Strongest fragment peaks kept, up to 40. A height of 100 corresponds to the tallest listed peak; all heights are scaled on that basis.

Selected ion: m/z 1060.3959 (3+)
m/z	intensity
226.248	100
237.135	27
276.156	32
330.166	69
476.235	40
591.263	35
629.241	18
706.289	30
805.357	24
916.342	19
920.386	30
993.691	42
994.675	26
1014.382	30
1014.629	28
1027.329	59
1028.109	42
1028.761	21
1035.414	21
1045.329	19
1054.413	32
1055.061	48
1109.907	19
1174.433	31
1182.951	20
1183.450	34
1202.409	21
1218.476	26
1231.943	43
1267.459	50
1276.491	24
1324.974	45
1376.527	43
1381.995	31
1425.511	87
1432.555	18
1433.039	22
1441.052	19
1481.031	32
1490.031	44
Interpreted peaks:
y24 2+ 1425.511
b3 330.166
y21 2+ 1267.459
y22 2+ 1324.974
y25 2+ 1490.031
y20 2+ 1231.943
y24-H3PO4 2+ 1376.527
y25 3+ 993.691
y4 476.235
y5 591.263
y20-H3PO4 2+ 13C 1183.450
y25-H2O 2+ 1481.031
y2 276.156
y23 2+ 1381.995
y19 2+ 1174.433
y8 920.386
y6 706.289
y21-H3PO4 2+ 1218.476
y7 805.357
y9 1035.414
y10 1202.409
y20-H3PO4 2+ 1182.951
y15 2+ 916.342
y25-H3PO4 2+ 1441.052
y18 2+ 1109.907
b6-NH3 629.241
Interpretation: SLESNDADEEEEDEEKQS[Phospho]DDVDDAEEK
How sure: high, 99%
Competing matches: -
Elemental formula: C120H184N31O68P
Calculated mass: 3178.1631 Da
Bonds covered: 17 of 26
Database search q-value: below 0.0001
Observed mass: 3178.166 Da
Order not fixed by the main ion series: S1-L2, D13-Q17, A24-E25, E26-K27

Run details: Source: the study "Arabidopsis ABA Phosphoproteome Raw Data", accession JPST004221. Derived from Arabidopsis thaliana. Experimental condition: strain: Col-0; genotype: wild type; material: shoot; treatment: abscisic acid (ABA); dose: 50 µM; time: 90 min; extract: phosphopeptide enrichment (HAMMOC). The protease used was trypsin. Instrument = Q Exactive; fragmentation = HCD.